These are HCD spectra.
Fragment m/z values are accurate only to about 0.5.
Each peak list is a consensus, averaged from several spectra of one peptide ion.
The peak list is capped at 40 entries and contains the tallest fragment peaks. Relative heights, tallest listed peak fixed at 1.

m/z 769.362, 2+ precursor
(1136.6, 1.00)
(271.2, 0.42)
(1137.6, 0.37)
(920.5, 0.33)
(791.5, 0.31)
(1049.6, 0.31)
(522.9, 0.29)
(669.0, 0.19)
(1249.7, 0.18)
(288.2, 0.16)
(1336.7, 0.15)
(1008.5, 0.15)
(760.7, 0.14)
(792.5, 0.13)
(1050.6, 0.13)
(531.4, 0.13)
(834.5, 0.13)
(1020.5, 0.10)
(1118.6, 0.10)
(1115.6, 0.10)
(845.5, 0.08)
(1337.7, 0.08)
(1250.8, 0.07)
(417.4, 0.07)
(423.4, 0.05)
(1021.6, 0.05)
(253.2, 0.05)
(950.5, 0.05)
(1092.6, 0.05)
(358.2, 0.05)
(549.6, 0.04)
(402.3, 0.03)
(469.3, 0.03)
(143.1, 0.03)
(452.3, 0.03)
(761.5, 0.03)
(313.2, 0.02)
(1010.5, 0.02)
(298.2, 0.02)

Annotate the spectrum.
271.2 b3-H2O | 402.3 b4 | 531.4 y4 | 669.0 y11^2+ | 760.7 p-H2O^2+ | 791.5 y6 | 792.5 y6 isotope | 920.5 y7 | 1049.6 y8 | 1050.6 y8 isotope | 1118.6 y9-H2O | 1136.6 y9 | 1137.6 y9 isotope | 1249.7 y10 | 1250.8 y10 isotope | 1336.7 y11 | 1337.7 y11 isotope

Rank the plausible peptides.
* SNSLSEEMEDLRK (firm)

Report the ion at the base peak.
The ion at m/z 1136.6 is y9, corresponding to the last 9 residues (SEEMEDLRK), charge 1+.

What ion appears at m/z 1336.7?
The signal at m/z 1336.7 is annotated y11: the last 11 residues (SLSEEMEDLRK), charge 1+.

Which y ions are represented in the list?
y4, y6, y7, y8, y9, y10 and y11.